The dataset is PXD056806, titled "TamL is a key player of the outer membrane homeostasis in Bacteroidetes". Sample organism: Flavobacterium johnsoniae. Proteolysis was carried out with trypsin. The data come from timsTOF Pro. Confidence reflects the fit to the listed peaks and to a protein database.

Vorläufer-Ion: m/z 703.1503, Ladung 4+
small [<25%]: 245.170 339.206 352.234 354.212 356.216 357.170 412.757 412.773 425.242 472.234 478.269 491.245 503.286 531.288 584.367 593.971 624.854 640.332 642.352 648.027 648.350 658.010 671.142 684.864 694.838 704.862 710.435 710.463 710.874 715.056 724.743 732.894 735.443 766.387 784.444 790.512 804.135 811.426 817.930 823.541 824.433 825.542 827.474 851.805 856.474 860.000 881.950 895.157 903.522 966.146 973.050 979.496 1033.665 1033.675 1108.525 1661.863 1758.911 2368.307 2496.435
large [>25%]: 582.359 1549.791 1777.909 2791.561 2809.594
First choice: EALKPTINHSSEIELNPILKPIQPK (high)
Calculated monoisotopic mass: 2808.5749 Da; Share of listed intensity explained: 49%; Bonds covered: 10 of 24; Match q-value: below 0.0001; Species: Flavobacterium johnsoniae; Stretches of unproven order: E1-L3, P5-H9, S11-I13, L15-N16, P17-I18, P21-K25
Peak annotations: 354.21 [y3-H2O+], 356.22 [int IEL], 425.24 [b4-NH3+], 582.36 [y5+], 710.46 [y6+], 710.87 [b13++], 735.44 [b7-H2O+], 766.39 [b14-H2O++], 823.54 [y7+], 860.00 [y15++], 903.52 [y16++], 1033.68 [y9+], 1549.79 [b14+], 1758.91 [b16-H2O+], 2368.31 [y21+], 2496.44 [y22+], 2809.59 [p+]